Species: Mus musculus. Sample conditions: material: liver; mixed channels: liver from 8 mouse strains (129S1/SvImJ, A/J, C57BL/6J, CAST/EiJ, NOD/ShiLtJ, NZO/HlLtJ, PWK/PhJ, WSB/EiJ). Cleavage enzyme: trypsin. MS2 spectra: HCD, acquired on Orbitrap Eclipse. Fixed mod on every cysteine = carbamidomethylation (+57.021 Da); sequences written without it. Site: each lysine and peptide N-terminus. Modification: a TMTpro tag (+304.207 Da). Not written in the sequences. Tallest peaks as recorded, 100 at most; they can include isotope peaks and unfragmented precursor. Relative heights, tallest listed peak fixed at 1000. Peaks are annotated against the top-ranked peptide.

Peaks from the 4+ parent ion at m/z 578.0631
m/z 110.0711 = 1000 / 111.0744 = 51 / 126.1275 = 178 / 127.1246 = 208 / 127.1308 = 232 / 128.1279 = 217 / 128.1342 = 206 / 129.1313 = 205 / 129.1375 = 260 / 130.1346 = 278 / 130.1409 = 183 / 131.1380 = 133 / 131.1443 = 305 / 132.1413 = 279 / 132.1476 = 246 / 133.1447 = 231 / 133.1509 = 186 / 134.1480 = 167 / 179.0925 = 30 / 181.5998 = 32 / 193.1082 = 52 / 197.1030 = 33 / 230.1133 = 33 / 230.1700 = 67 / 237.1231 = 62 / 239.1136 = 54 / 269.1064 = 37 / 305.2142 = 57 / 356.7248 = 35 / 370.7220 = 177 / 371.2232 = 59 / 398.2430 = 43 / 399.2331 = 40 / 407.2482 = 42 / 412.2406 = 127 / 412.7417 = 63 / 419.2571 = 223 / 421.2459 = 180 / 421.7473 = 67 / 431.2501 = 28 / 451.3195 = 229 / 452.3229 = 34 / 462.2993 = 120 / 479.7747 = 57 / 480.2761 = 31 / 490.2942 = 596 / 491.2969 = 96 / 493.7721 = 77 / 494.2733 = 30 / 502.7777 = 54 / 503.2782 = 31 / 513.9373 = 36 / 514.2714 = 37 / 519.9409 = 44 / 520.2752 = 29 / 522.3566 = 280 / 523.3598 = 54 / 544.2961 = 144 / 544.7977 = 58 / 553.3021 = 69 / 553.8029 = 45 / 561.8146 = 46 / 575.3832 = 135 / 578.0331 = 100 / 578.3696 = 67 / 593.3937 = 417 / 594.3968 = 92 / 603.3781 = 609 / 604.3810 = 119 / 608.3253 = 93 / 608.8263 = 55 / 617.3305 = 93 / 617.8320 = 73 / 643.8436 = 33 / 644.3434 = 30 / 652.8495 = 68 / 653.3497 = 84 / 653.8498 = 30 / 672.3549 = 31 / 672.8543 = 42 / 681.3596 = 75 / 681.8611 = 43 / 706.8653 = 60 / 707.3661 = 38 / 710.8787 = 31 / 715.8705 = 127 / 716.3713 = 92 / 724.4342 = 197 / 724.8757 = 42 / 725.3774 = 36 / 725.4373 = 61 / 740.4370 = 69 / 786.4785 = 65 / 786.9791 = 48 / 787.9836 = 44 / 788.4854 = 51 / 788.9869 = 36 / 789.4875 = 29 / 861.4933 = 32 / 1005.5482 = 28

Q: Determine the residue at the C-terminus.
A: K, lysine.

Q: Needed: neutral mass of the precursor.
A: 2308.223 Da. Working: subtract the proton mass 1.00728 from the m/z, then multiply by 4.

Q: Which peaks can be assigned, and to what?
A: y(1) (451.3195); y(2) (522.3566); y(3) (593.3937); y(4) (724.4342); y(5) (861.4933); y(5)++ (431.2501); y(7) (1005.5482); y(10)++ (653.3497); b(1) (419.2571); b(2) (490.2942); b(3) (603.3781); b(4) (740.4370); b(4)++ (370.7220); b(5)++ (421.2459); b(6)++ (502.7777); b(7)++ (553.3021); b(8)++ (617.3305); b(9)++ (652.8495); b(10)++ (681.3596); b(11)++ (724.8757); b(5)-H2O++ (412.2406); b(6)-H2O++ (493.7721); b(7)-H2O++ (544.2961); b(8)-H2O++ (608.3253); b(9)-H2O++ (643.8436); b(10)-H2O++ (672.3549); b(11)-H2O++ (715.8705); a(2) (462.2993); a(3) (575.3832); internal TQ (230.1133); internal HT (239.1136); internal HM (269.1064); immonium H (110.0711); intact tag (305.2142); reporter ion (126.1275); reporter ion (127.1246); reporter ion (127.1308); reporter ion (128.1279); reporter ion (128.1342); reporter ion (129.1313); reporter ion (129.1375); reporter ion (130.1346); reporter ion (130.1409); reporter ion (131.1380); reporter ion (131.1443); reporter ion (132.1413); reporter ion (132.1476); reporter ion (133.1447); reporter ion (133.1509); reporter ion (134.1480); immonium H isotope (111.0744); b(4)++ isotope (371.2232); b(5)-H2O++ isotope (412.7417); b(5)++ isotope (421.7473); y(1) isotope (452.3229); b(2) isotope (491.2969); b(6)-H2O++ isotope (494.2733); b(6)++ isotope (503.2782); y(2) isotope (523.3598); b(7)-H2O++ isotope (544.7977); b(7)++ isotope (553.8029); y(3) isotope (594.3968); b(3) isotope (604.3810); b(8)-H2O++ isotope (608.8263); b(8)++ isotope (617.8320); b(9)-H2O++ isotope (644.3434); y(10)++ isotope (653.8498); b(10)-H2O++ isotope (672.8543); b(10)++ isotope (681.8611); b(11)-H2O++ isotope (716.3713); b(11)++ isotope (725.3774); y(4) isotope (725.4373)

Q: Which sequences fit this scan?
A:
1. NAIHTYTQAGSHMAAK (0.99)

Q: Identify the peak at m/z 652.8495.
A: You are looking at b(9)++ at m/z 652.8495, which corresponds to the first 9 residues (NAIHTYTQA), charge 2+.

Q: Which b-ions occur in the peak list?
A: b1, b2, b3, b4, b5, b6, b7, b8, b9, b10 and b11.

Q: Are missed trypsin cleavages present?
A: No site was missed.